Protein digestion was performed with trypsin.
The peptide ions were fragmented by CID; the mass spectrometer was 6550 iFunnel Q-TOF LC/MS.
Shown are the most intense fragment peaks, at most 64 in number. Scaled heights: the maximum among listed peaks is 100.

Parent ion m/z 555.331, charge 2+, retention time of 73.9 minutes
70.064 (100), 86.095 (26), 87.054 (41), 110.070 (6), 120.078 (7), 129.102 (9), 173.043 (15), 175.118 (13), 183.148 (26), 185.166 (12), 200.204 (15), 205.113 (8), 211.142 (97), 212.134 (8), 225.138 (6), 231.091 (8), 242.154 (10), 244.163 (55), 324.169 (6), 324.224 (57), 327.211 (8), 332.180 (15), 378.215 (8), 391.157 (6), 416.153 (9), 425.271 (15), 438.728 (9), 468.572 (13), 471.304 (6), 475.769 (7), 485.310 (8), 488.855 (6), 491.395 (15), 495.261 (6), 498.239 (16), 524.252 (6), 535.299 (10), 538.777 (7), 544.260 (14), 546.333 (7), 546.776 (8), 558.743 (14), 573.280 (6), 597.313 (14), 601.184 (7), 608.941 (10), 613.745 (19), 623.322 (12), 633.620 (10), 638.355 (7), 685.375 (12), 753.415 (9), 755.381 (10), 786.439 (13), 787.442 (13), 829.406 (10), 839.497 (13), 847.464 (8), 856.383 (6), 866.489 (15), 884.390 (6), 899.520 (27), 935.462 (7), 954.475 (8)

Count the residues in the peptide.
Residue count: 11.

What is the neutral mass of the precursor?
With 1.00728 as the proton mass, (m/z − 1.00728) × 2 = 1108.647 Da.

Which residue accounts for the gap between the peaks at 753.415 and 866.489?
A residue mass of 113.084, that of leucine or isoleucine (L/I), matches the observed gap of 113.074.

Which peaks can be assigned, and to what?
{"y2 +PK": 244.16, "y5 +GAL": 485.31, "y7 +EA": 685.38, "y8 +T": 786.44, "y9 +L": 899.52, "b2 +PL": 211.14, "b3 +L": 324.22, "b4 +T": 425.27, "b8": 753.42, "b9 +L": 866.49, "y1-18": 129.10, "a2": 183.15, "precursor-18^2": 546.33, "P immonium": 70.06, "L/I immonium": 86.10}

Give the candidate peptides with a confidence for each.
PLLTEAGALPK 98%

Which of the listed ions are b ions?
b2, b3, b4, b8 and b9.

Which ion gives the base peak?
The peak at m/z 70.064 is P immonium: the immonium ion of proline.

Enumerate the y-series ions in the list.
y2, y5, y7, y8 and y9.